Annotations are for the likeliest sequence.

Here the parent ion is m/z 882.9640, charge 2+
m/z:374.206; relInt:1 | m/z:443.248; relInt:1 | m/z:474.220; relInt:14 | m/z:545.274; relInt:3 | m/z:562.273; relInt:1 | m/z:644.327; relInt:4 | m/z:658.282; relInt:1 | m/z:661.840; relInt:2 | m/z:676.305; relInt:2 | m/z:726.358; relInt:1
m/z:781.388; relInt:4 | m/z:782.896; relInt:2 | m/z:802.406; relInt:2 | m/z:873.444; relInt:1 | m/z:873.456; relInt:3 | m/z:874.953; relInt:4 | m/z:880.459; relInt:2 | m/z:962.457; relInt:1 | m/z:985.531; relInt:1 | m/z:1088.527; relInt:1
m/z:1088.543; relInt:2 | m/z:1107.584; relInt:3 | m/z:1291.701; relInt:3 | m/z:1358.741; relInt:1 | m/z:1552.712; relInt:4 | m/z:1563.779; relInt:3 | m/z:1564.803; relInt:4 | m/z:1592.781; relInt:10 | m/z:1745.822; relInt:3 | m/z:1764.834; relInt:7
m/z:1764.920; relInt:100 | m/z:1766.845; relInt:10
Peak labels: 443.248 b4, 474.220 y4, 644.327 y6, 661.840 y13++, 726.358 y14++, 781.388 y7, 782.896 y15++, 880.459 y8, 1107.584 y11, 1291.701 b13, 1564.803 y15, 1764.920 p
Proposed sequence: SLLENTAGVVHGIPDKD - firm, 99%
Mods: none; Formula: C76H125N21O27; Precursor error: +4.6 ppm; Neutral mass: 1763.913 Da

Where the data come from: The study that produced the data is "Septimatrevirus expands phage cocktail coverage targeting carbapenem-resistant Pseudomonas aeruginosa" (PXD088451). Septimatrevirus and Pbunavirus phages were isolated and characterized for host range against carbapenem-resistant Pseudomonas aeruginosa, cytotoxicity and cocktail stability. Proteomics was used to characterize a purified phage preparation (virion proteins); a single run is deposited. The digesting enzyme was trypsin. Analysis was carried out on timsTOF HT.